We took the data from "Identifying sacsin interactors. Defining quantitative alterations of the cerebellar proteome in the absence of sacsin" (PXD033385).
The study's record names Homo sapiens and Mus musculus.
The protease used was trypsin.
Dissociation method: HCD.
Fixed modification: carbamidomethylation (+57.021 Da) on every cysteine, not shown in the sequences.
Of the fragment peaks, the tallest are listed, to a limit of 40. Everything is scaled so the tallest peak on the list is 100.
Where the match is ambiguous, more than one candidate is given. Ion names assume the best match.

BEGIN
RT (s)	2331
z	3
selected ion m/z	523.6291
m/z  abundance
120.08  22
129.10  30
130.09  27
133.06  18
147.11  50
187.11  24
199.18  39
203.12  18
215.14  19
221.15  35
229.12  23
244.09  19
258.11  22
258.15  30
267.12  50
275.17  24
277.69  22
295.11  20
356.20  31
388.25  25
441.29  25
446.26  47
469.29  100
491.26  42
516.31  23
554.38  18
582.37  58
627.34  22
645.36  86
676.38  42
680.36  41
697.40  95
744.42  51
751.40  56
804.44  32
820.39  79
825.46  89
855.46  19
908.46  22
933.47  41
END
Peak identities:
| m/z | ion |
|---|---|
| 147.11 | y1 +K |
| 275.17 | y2 +Q |
| 388.25 | y3 +I |
| 516.31 | y4 +Q |
| 645.36 | y5 +E |
| 744.42 | y6 +V |
| 356.20 | b3 +ARQ |
| 469.29 | b4 +L |
| 582.37 | b5 +L |
| 697.40 | b6 +D |
| 825.46 | b7 +Q |
| 129.10 | y1-H2O |
| 130.09 | y1-NH3 |
| 258.15 | y2-NH3 |
| 627.34 | y5-H2O |
| 855.46 | y7-NH3 |
| 441.29 | a4 |
| 554.38 | a5 |
| 229.12 | int(LD) |
| 244.09 | int(DQ) |
| 258.11 | int(EQ) |
Sequence: ARQLLDQVEQIQK 99%
Monoisotopic mass: 1567.8682 Da | Mass error: -1.7 ppm | Explained intensity: 56% | Bonds covered: 10 of 12 | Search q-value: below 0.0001 | Residues whose order the peaks leave open: A1-Q3